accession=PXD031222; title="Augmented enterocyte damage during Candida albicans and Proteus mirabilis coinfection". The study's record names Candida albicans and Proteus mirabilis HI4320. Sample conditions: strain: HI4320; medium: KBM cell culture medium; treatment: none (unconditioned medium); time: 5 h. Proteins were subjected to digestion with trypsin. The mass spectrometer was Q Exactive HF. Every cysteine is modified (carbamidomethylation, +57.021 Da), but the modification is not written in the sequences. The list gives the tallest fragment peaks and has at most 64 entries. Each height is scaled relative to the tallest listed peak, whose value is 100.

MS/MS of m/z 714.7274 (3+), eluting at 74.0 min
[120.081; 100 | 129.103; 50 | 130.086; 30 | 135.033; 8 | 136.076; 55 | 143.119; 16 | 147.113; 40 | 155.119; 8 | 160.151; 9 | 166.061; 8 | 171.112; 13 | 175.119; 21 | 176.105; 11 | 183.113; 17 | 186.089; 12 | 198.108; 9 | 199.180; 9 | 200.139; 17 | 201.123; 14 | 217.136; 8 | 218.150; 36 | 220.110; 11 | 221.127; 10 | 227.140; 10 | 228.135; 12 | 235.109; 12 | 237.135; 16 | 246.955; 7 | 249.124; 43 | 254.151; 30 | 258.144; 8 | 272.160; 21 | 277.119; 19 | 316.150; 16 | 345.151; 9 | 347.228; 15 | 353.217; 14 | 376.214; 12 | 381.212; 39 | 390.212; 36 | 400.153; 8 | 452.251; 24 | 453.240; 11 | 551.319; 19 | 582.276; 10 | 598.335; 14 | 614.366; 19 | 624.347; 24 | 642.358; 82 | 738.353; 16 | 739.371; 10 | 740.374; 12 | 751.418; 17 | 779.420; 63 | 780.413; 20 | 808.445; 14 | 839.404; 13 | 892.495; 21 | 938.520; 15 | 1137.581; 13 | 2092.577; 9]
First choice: RPSISTHLLGSNASGIVAYAK
Confidence in the match: 99%
Alternatives: nothing close
Mods: none | Share of listed intensity explained: 53% | Bond coverage: 9 of 20 | Protein match: Universal stress protein (uspG1, B4EX84) | Position in protein: 118-138 | Organism: Proteus mirabilis | Measured neutral mass: 2141.160 Da | Residues the ladder does not order: R1-T6, G10-I16
Matched peaks: 129.103 y1-H2O, 130.086 y1-NH3, 136.076 imm. Y, 143.119 int(LG-CO), 147.113 y1, 171.112 int(LG), 200.139 y2-H2O, 201.123 y2-NH3, 218.150 y2, 235.109 int(AY), 237.135 b2-NH3, 258.144 int(LGS), 381.212 y3, 390.212 b7++, 452.251 y4, 551.319 y5, 614.366 a6, 624.347 b6-H2O, 642.358 b6, 751.418 a7, 779.420 b7, 892.495 b8, 1137.581 y12